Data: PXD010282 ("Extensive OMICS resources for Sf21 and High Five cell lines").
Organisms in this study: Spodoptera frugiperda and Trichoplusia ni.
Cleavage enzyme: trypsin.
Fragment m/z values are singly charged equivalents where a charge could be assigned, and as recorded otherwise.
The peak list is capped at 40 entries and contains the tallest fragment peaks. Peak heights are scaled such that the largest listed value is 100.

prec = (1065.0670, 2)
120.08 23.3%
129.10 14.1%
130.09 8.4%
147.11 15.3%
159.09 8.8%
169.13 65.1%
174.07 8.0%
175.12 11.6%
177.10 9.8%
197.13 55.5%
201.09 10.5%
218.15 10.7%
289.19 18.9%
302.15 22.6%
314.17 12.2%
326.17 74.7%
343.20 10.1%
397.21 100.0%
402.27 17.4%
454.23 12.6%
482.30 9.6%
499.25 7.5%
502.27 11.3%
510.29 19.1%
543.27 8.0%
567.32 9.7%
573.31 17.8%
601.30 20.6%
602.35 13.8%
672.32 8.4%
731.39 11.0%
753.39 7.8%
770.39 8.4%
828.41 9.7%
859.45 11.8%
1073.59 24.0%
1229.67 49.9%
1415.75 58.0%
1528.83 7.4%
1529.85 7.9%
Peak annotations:
y1 +K: 147.11
y2 +A: 218.15
y3 +A: 289.19
y4 +I: 402.27
y6 +AE: 602.35
y7 +E: 731.39
y8 +Q: 859.45
y10 +TL: 1073.59
y12 +GV: 1229.67
y13 +W: 1415.75
y14 +I: 1528.83
b3 +GFP: 302.15
b6 +VEA: 601.30
y1-H2O: 129.10
y1-NH3: 130.09
a2: 177.10
a6: 573.31
internal-EAI: 314.17
internal-PVE: 326.17
internal-TLQ: 343.20
internal-PVEA: 397.21
internal-PVEAI: 510.29
immonium F: 120.08
immonium W: 159.09
y14 13C: 1529.85
Sequence: GFPVEAIWGVTLQEAEIAAK
Estimated confidence: tentative, 50%
Other candidates: GFPVEAIWGVTLQEAELAAK (tentative, 50%)
The I/L forms fit the peaks equally well.